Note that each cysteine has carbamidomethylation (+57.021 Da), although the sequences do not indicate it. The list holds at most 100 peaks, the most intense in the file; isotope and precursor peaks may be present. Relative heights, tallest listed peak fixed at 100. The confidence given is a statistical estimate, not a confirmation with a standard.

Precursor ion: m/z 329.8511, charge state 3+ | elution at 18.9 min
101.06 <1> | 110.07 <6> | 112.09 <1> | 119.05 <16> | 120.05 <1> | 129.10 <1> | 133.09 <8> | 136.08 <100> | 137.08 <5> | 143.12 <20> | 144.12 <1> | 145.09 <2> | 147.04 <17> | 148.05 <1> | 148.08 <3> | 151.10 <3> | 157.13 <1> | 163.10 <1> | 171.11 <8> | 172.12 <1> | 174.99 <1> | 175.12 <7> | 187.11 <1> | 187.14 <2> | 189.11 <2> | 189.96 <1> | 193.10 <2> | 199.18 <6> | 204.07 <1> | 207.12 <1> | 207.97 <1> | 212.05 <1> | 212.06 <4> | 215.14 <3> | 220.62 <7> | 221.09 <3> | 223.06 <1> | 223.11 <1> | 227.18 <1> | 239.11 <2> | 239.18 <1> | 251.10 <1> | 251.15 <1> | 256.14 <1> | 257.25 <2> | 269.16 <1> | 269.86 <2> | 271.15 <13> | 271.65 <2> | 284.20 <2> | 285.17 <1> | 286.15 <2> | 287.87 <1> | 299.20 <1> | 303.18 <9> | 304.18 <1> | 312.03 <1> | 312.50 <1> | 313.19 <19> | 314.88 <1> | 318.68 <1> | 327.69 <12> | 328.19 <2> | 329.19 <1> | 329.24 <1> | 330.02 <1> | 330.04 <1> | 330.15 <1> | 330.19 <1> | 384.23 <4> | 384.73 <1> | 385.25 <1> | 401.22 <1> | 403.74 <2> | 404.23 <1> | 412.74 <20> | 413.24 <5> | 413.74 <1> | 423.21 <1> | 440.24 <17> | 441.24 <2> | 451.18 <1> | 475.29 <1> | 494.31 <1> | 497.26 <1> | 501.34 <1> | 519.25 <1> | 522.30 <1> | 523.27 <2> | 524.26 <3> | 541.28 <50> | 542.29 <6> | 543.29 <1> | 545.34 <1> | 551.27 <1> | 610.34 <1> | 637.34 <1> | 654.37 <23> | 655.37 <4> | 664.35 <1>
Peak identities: 175.12 [y1]; 303.18 [y2]; 440.24 [y3]; 220.62 [y3 2+]; 541.28 [y4]; 271.15 [y4 2+]; 654.37 [y5]; 327.69 [y5 2+]; 384.23 [y6 2+]; 412.74 [y7 2+]; 221.09 [b2]; 285.17 [y2-H2O]; 286.15 [y2-NH3]; 423.21 [y3-NH3]; 523.27 [y4-H2O]; 524.26 [y4-NH3]; 637.34 [y5-NH3]; 318.68 [y5-H2O 2+]; 403.74 [y7-H2O 2+]; 404.23 [y7-NH3 2+]; 193.10 [a2]; 143.12 [int GL-CO]; 171.11 [int GL]; 187.14 [int IT-CO]; 199.18 [int LI-CO]; 215.14 [int IT]; 227.18 [int LI]; 239.11 [int TH]; 284.20 [int GLI]; 385.25 [int GLIT]; 110.07 [imm(H)]; 112.09 [imm(R-NH3)]; 136.08 [imm(Y)]; 137.08 [imm(Y) M+1]; 144.12 [int GL-CO M+1]; 172.12 [int GL M+1]; 271.65 [y4 2+ M+1]; 304.18 [y2 M+1]; 328.19 [y5 2+ M+1]; 384.73 [y6 2+ M+1]; 413.24 [y7 2+ M+1]; 413.74 [y7 2+ M+2]; 441.24 [y3 M+1]; 542.29 [y4 M+1]; 543.29 [y4 M+2]; 655.37 [y5 M+1]
Hits: {"YGLITHQR": 0.99}
Formula: C44H70N14O12; Mass error: +1.7 ppm; Intensity explained: 78%; Bond coverage: 7 of 7; Protein: Zinc finger protein 614 (ZNF614, Q8N883); Position in protein: 496-503; Measured neutral mass: 986.531 Da

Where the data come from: In terms of species, the sample is from Homo sapiens. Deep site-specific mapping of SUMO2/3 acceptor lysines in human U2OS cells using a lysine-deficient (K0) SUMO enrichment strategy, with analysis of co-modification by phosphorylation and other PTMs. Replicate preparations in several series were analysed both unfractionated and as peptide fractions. Sample details: strain: U2OS; material: cells; method: Q Exactive HF; fraction: F4. Digestion of the proteins employed trypsin. The spectra were recorded with HCD fragmentation.